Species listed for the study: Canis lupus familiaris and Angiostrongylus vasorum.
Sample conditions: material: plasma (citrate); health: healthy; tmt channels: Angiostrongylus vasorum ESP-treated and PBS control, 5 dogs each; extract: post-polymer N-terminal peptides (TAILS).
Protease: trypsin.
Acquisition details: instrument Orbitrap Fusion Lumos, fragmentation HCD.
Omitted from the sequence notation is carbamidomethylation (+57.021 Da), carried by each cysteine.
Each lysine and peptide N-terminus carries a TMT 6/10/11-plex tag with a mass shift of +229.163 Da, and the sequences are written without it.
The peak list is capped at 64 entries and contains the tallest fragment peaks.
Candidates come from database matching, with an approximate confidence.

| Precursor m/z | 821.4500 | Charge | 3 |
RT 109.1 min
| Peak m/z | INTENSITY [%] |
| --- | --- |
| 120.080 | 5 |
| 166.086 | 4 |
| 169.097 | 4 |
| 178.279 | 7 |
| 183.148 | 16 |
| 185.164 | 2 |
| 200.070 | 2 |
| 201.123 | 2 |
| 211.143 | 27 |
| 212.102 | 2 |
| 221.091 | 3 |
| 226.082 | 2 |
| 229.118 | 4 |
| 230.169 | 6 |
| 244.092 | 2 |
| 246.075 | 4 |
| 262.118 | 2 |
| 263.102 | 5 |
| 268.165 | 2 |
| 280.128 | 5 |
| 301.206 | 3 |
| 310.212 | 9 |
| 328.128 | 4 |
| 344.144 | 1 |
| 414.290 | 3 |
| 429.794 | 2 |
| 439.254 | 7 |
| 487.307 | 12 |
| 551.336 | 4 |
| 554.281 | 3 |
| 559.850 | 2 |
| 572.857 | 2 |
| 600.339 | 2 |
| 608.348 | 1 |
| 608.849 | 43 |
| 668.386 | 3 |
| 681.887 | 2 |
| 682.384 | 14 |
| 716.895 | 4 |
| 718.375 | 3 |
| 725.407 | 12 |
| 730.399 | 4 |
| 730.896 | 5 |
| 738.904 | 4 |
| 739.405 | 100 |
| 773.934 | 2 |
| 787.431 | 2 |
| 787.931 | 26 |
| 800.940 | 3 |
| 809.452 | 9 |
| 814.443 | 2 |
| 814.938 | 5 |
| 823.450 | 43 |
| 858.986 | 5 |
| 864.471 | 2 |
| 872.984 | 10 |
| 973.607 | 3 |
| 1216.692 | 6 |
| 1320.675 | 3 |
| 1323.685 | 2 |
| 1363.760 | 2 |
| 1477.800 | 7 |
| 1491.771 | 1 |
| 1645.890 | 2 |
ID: ALSKDQDFNPAVPLVENF [near certain]
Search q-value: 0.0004
Protein: Prothrombin (F2, A0A8C0SEK6)
Location: 244-261
Measured neutral mass: 2461.328 Da
Peptide ends: one end was not made by the enzyme
Ion assignments: y_1 = 166.086; y_2 = 280.128; y_6 = 718.375; b_1 = 301.206; b_2 = 414.290; b_4^2 = 429.794; b_5 = 973.607; b_5^2 = 487.307; b_6^2 = 551.336; b_7 = 1216.692; b_7^2 = 608.849; b_8 = 1363.760; b_8^2 = 682.384; b_9 = 1477.800; b_9^2 = 739.405; b_10^2 = 787.931; b_11 = 1645.890; b_11^2 = 823.450; b_12^2 = 872.984; y_2-18 = 262.118; y_2-17 = 263.102; b_7-17^2 = 600.339; b_9-18^2 = 730.399; b_9-17^2 = 730.896; b_11-18^2 = 814.443; b_11-17^2 = 814.938; b_12-17^2 = 864.471; internal PA = 169.097; internal PL-28 = 183.148; internal LS = 201.123; internal PL = 211.143; internal NP = 212.102; internal VE = 229.118; internal DQ = 244.092; internal PAV = 268.165; internal VPL = 310.212; internal PLVE = 439.254; F immonium = 120.080; intact tag = 230.169